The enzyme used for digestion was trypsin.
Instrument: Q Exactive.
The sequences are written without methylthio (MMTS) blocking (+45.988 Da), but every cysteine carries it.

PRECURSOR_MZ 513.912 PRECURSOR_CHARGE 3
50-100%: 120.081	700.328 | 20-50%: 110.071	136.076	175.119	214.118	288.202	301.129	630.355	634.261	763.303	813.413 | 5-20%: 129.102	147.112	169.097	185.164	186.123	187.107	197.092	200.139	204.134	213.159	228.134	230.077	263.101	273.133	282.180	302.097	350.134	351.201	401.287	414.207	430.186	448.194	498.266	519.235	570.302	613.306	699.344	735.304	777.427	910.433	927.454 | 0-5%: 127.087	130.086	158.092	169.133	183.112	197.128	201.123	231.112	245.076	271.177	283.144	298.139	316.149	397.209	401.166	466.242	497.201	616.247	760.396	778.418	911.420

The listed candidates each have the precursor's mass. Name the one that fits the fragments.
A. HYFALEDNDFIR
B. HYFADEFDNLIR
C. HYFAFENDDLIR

B, namely HYFADEFDNLIR. b and y ions with a match: 5 for A, 10 for B and 6 for C.

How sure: 0.99
Fragment annotation: 110.071 [imm(H)], 120.081 [imm(F)], 136.076 [imm(Y)], 158.092 [y1-NH3], 175.119 [y1], 200.139 [int NL-CO], 228.134 [int NL], 230.077 [int DN], 245.076 [int DE], 263.101 [int FD], 271.177 [y2-NH3], 273.133 [a2], 288.202 [y2], 301.129 [b2], 401.287 [y3], 430.186 [b3-H2O], 448.194 [b3], 497.201 [int YFAD], 519.235 [b4], 616.247 [b5-H2O], 630.355 [y5], 634.261 [b5], 735.304 [a6], 760.396 [y6-NH3], 763.303 [b6], 777.427 [y6]